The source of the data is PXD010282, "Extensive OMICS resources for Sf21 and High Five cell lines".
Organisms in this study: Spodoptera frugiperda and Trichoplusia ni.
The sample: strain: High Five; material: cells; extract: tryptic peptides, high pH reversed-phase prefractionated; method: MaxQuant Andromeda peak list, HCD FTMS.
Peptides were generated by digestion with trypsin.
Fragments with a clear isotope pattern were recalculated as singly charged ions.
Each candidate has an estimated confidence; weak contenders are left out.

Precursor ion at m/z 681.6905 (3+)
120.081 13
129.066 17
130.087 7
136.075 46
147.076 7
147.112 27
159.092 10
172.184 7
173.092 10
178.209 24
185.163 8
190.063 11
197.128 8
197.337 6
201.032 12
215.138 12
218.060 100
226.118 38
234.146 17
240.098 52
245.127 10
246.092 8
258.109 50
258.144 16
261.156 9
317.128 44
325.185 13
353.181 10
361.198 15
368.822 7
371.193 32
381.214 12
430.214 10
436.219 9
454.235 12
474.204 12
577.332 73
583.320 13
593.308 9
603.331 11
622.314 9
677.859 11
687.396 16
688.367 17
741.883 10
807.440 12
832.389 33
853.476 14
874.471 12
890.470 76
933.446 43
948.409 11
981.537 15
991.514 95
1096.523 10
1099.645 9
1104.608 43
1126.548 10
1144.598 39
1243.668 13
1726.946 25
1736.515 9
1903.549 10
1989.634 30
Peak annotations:
  147.11 y1 +K
  603.33 y5
  853.48 y7 +HL
  981.54 y8 +Q
  1144.60 y9 +Y
  1243.67 y10 +V
  807.44 y13++ +LEQ
  1726.95 y14 +L
  218.06 b2 +GC(+57.02)
  317.13 b3 +V
  430.21 b4 +L
  130.09 y1-NH3
  258.14 y2-H2O
  677.86 y11-NH3++
  741.88 y12-H2O++
  190.06 a2
  353.18 int. LEQ-H2O
  371.19 int. LEQ
  136.08 immonium Y
Potential peptides:
1. GC(+57.02)VLLEQVYQHLDLVEK	99%
Precursor mass error: -0.5 ppm; From protein: protein-tyrosine-phosphatase (LOC113498538, A0A7E5W1I4); Order not fixed by the main ion series: G1-C2, L5-Q7, H11-L12, D13-E16